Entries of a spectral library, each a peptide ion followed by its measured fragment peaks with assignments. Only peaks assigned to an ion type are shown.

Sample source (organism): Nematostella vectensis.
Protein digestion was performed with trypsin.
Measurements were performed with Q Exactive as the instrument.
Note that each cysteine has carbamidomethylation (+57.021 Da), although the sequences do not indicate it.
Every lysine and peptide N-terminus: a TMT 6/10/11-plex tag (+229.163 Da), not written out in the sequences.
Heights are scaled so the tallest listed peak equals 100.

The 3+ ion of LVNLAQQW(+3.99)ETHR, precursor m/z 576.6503
101.071 ... 20.0 (Imm-Q),
110.071 ... 100.0 (Imm-H),
175.118 ... 31.1 (y(1)),
200.102 ... 4.6 (int. AQ),
230.169 ... 33.4 (whole tag),
239.113 ... 4.6 (int. TH),
295.150 ... 3.4 (y(2)-NH3),
312.177 ... 6.5 (y(2)),
315.257 ... 5.4 (a(1)),
343.253 ... 17.2 (b(1)),
413.224 ... 15.2 (y(3)),
442.321 ... 19.1 (b(2)),
524.255 ... 3.3 (y(4)-H2O),
528.368 ... 4.5 (a(3)),
542.266 ... 14.0 (y(4)),
556.363 ... 85.1 (b(3)),
641.453 ... 11.4 (a(4)),
669.447 ... 37.3 (b(4)),
715.312 ... 9.5 (y(5)-NH3),
732.338 ... 16.4 (y(5)),
740.484 ... 21.6 (b(5)),
842.385 ... 4.8 (y(6)-H2O),
843.374 ... 6.9 (y(6)-NH3),
860.397 ... 12.6 (y(6)),
868.542 ... 4.6 (b(6)),
970.443 ... 4.3 (y(7)-H2O),
971.427 ... 5.9 (y(7)-NH3),
988.456 ... 10.8 (y(7))
Confidence: 0.90

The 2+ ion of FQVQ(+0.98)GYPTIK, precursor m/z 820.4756
101.071 ... 4.2 (Imm-Q),
120.080 ... 9.7 (Imm-F),
136.075 ... 7.6 (Imm-Y),
230.169 ... 100.0 (whole tag),
349.243 ... 5.7 (a(1)),
376.274 ... 32.3 (y(1)),
377.237 ... 12.3 (b(1)),
489.360 ... 4.4 (y(2)),
505.293 ... 15.1 (b(2)),
576.370 ... 5.2 (a(3)),
604.367 ... 8.2 (b(3)),
687.457 ... 26.5 (y(4)),
790.428 ... 10.5 (b(5)),
811.480 ... 4.3 (prec-H2O^2+),
850.522 ... 3.2 (y(5)),
907.539 ... 10.0 (y(6)),
925.499 ... 9.0 (a(6)),
953.499 ... 8.7 (b(6)),
1036.589 ... 3.4 (y(7)),
1135.655 ... 4.9 (y(8)),
1246.682 ... 3.1 (b(9)-H2O),
1263.729 ... 3.6 (y(9))
Confidence: 0.98